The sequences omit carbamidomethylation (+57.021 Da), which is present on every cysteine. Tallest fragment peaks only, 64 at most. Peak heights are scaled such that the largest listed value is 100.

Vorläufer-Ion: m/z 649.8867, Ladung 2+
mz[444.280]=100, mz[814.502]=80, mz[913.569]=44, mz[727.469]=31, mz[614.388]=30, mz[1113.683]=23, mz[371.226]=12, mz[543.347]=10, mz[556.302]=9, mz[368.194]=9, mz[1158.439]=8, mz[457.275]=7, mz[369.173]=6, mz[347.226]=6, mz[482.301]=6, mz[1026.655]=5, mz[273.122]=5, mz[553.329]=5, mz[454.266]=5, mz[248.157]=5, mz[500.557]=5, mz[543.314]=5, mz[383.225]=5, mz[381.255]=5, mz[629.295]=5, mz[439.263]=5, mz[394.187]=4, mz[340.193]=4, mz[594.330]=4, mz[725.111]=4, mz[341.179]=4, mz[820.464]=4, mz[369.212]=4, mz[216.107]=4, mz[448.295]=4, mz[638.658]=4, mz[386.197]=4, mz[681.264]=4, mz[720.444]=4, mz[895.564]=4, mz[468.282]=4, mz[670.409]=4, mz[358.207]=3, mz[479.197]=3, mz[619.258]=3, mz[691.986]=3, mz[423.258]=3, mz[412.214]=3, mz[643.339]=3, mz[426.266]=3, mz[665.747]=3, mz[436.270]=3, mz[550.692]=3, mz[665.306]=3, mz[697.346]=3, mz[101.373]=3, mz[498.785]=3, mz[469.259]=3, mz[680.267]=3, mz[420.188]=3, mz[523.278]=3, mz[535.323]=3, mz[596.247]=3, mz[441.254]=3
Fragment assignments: 248.157 [y2], 347.226 [y3], 444.280 [y4], 543.347 [y5], 614.388 [y6], 727.469 [y7], 814.502 [y8], 913.569 [y9], 1026.655 [y10], 1113.683 [y11], 273.122 [b3], 386.197 [b4], 426.266 [y4-H2O], 895.564 [y9-H2O], 368.194 [b4-H2O], 369.173 [b4-NH3], 358.207 [a4], 371.226 [int(VSLA)]
Peptide call: GQSLVSLAVPVTK
How sure: 99%
Alternative assignments: none
Elemental formula: C58H103N15O18
Monoisotopic mass: 1297.7606 Da
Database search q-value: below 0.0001
Observed mass: 1297.759 Da

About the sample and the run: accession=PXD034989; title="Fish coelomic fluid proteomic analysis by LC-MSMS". The peptides come from proteins digested with trypsin. The data come from timsTOF Pro.